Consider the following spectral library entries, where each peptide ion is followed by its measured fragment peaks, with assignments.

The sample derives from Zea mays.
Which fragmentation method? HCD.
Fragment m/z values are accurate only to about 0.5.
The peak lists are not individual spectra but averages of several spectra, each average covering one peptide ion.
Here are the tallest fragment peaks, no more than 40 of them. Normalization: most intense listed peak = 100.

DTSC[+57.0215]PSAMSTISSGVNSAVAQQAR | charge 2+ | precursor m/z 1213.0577
175.12 (int. 10) = y1
256.21 (int. 15)
317.25 (int. 14)
374.24 (int. 14) = y3
386.30 (int. 13)
387.34 (int. 10)
467.28 (int. 12)
502.36 (int. 24) = y4
557.30 (int. 9)
573.42 (int. 45) = y5
672.51 (int. 16) = y6
701.38 (int. 12) = b7-H2O
743.60 (int. 17) = y7
755.67 (int. 9)
830.66 (int. 13) = y8
832.42 (int. 13) = b8-H2O
913.55 (int. 13)
944.58 (int. 35) = y9
981.84 (int. 15) = y20^2
1043.64 (int. 12) = y10
1072.64 (int. 24)
1073.69 (int. 19)
1085.34 (int. 10)
1100.68 (int. 22) = y11
1101.68 (int. 14) = y11 isotope
1187.71 (int. 27) = y12
1188.69 (int. 22) = y12 isotope
1274.73 (int. 100) = y13
1275.72 (int. 51) = y13 isotope
1276.85 (int. 10)
1387.77 (int. 61) = y14
1388.80 (int. 45) = y14 isotope
1389.76 (int. 20)
1488.89 (int. 22) = y15
1489.90 (int. 14) = y15 isotope
1506.91 (int. 11)
1575.98 (int. 35) = y16
1576.89 (int. 29) = y16 isotope
1706.83 (int. 18) = y17
1707.98 (int. 15) = y17 isotope
Chance of being right: 0.99

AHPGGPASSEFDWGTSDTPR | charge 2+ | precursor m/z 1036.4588
130.14 (int. 2)
210.08 (int. 3)
328.15 (int. 2)
352.08 (int. 5)
373.15 (int. 7) = y3
472.15 (int. 2)
488.22 (int. 3) = y4
534.02 (int. 2)
615.54 (int. 2)
631.24 (int. 2)
676.32 (int. 3) = y6
733.28 (int. 9) = y7
827.09 (int. 3) = y15^2
834.48 (int. 6)
842.34 (int. 10)
843.59 (int. 11)
845.33 (int. 4)
919.40 (int. 21) = y8
932.61 (int. 100) = y18^2
933.39 (int. 23)
946.38 (int. 4)
1180.55 (int. 10)
1181.54 (int. 12) = y10
1182.49 (int. 8) = y10 isotope
1183.47 (int. 4)
1231.43 (int. 5)
1310.55 (int. 4) = y11
1341.58 (int. 3)
1484.65 (int. 5) = y13
1485.62 (int. 4) = y13 isotope
Chance of being right: 0.99